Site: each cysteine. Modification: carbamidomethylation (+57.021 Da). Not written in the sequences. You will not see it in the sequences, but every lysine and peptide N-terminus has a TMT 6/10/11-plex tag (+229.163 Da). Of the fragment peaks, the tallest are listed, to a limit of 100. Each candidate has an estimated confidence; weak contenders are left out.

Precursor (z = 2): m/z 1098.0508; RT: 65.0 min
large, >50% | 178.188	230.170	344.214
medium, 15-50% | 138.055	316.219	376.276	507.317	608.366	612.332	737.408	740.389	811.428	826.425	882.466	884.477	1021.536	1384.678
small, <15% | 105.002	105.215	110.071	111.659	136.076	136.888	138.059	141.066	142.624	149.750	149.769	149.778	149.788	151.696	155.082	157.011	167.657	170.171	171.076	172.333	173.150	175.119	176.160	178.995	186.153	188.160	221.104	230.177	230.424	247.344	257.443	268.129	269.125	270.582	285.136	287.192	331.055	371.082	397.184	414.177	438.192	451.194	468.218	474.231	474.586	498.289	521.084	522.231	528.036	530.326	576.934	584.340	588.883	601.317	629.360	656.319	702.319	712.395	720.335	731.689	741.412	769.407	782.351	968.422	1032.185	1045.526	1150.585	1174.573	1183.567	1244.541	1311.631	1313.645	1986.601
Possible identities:
* NPGNQAAYEHFETMK - near certain
PTMs: only the fixed ones | Molecular formula: C91[13C]8H149N23[15N]2O29S | Mass error: -0.6 ppm | Share of listed intensity explained: 58% | Bonds covered: 13 of 14 | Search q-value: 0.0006 | Protein match: Vinculin (VCL, P18206) | Location: 685-699 | Taxon: Homo sapiens
Ion assignments: imm(H) = 110.071; imm(Y) = 136.076; int PG = 155.082; tag ion = 230.170; int PGN = 269.125; int HF = 285.136; a1 = 316.219; b1 = 344.214; y1 = 376.276; int PGNQ = 397.184; int EHF = 414.177; int PGNQA = 468.218; b3 = 498.289; y2 = 507.317; a4 = 584.340; y3 = 608.366; b4 = 612.332; b10++ = 656.319; a5 = 712.395; y4 = 737.408; b5 = 740.389; b6 = 811.428; b7 = 882.466; y5 = 884.477; y6 = 1021.536; b8 = 1045.526; y7 = 1150.585; b9 = 1174.573; b10 = 1311.631; y8 = 1313.645; y9 = 1384.678

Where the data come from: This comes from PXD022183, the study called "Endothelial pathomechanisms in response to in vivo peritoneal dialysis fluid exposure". Origin (species): Homo sapiens. For digestion, trypsin was used. The peptide ions were fragmented by HCD; the mass spectrometer was Q Exactive.